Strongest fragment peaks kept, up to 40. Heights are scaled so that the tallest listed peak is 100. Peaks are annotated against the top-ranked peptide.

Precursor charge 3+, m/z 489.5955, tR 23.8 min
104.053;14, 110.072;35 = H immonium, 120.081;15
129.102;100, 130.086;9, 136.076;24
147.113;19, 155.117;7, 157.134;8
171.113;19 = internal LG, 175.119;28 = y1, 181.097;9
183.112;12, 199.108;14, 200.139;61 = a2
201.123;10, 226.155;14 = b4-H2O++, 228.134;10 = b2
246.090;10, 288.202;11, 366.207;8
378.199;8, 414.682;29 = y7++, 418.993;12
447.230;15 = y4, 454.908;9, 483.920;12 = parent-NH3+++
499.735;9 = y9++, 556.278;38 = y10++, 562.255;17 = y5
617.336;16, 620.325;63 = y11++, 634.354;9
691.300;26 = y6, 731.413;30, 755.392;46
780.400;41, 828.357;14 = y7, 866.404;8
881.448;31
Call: NIKLGIHEDSANR [0.99]
PTMs: none
Formula: C61H103N21O21
Theoretical neutral mass: 1465.7637 Da
Cleavages seen: 8 of 12
Protein: Heat shock protein 83 (A0A7M7GKI1)
Position in protein: 436-448
Protein's organism: Nasonia vitripennis
Residues whose order the peaks leave open: N1-I2, G5-I6, S10-N12

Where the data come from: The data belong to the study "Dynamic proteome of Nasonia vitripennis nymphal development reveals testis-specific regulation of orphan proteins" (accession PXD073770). Origin (species): Nasonia vitripennis. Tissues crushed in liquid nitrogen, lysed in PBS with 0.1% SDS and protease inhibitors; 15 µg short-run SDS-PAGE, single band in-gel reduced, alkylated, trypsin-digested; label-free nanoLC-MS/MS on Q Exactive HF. Enzyme used for proteolysis: trypsin. The instrument in this experiment was Q Exactive HF.